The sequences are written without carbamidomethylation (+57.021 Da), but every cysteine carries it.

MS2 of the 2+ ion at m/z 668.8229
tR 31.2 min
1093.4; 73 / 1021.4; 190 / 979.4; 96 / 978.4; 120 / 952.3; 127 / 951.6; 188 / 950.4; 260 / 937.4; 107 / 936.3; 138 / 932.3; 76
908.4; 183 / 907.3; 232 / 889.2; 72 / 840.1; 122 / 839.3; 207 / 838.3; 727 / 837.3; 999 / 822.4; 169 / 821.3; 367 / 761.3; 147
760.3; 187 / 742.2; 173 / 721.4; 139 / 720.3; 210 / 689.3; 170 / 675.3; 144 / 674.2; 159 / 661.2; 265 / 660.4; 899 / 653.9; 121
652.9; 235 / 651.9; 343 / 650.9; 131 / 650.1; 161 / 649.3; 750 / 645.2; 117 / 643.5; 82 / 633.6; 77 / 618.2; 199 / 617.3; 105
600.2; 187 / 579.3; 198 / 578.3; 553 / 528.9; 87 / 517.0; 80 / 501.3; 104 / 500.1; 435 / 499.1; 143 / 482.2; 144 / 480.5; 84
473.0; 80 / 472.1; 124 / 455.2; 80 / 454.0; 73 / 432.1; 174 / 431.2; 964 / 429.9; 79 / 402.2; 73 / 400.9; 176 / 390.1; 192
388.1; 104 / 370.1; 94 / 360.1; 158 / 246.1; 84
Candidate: VGDEVYGNINEK 90%
PTMs: none | Molecular formula: C57H89N15O22 | Bonds covered: 5 of 11 | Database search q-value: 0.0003 | Precursor neutral mass: 1335.631 Da | Residues whose order the peaks leave open: V1-E4, N8-I9, N10-K12
Peak assignments: {"390.1": "y(3)", "400.9": "b(4)", "472.1": "a(5)", "500.1": "b(5)", "501.3": "b(5) 13C", "600.2": "y(5)-NH3", "617.3": "y(5)", "645.2": "b(6)-H2O", "674.2": "y(6)", "720.3": "b(7)", "837.3": "y(7)", "936.3": "y(8)"}

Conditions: The protease here was trypsin. Fragmented using CID. The fragment scans are low resolution (about ±0.5 m/z).